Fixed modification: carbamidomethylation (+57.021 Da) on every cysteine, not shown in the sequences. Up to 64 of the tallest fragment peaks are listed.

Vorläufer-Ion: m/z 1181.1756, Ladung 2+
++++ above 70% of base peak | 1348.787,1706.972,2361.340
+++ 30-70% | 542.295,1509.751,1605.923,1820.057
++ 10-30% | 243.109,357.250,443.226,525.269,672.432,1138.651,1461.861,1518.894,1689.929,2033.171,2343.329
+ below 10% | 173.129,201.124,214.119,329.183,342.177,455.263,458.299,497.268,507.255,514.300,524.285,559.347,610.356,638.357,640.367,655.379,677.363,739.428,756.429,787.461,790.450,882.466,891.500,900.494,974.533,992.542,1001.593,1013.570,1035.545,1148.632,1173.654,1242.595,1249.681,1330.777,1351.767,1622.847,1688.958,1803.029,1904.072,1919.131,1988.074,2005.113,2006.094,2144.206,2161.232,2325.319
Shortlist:
1. SIQNVITSGLPLHTLDLTTPLK	0.99
PTMs: none; Intensity explained: 84%; Backbone bonds with an ion: 16 of 21; Measured neutral mass: 2360.337 Da; Order taken from the database: S1-I2, P11-L12, T14-L15, P20-K22
Interpreted peaks:
- 357.250: y3
- 458.299: y4
- 559.347: y5
- 672.432: y6
- 787.461: y7
- 1001.593: y9
- 1138.651: y10
- 1348.787: y12
- 1461.861: y13
- 1518.894: y14
- 1605.923: y15
- 1706.972: y16
- 1820.057: y17
- 1919.131: y18
- 2033.171: y19
- 2161.232: y20
- 201.124: b2
- 329.183: b3
- 443.226: b4
- 542.295: b5
- 655.379: b6
- 756.429: b7
- 1013.570: b10
- 1689.929: b16
- 1904.072: b18
- 2005.113: b19
- 1330.777: y12-H2O
- 1688.958: y16-H2O
- 2144.206: y20-NH3
- 524.285: b5-H2O
- 525.269: b5-NH3
- 638.357: b6-NH3
- 882.466: b9-H2O
- 1988.074: b19-NH3
- 173.129: a2
- 514.300: a5
- 2361.340: p
- 214.119: int. NV
- 243.109: int. QN
- 342.177: int. QNV
- 455.263: int. IQNV
- 677.363: int. PLHTLD

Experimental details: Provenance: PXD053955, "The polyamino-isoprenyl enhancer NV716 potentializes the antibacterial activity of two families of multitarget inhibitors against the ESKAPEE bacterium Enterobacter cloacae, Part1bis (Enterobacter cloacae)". Organism of origin: Enterobacter cloacae. Recorded for this sample: strain: ATCC 23355; material: cell lysate; extract: streptavidin enrichment of click-labelled proteins. Protein digestion was performed with trypsin. Source instrument: Q Exactive Plus. Processing: isotope clusters collapsed and converted to charge 1; other peaks left as measured.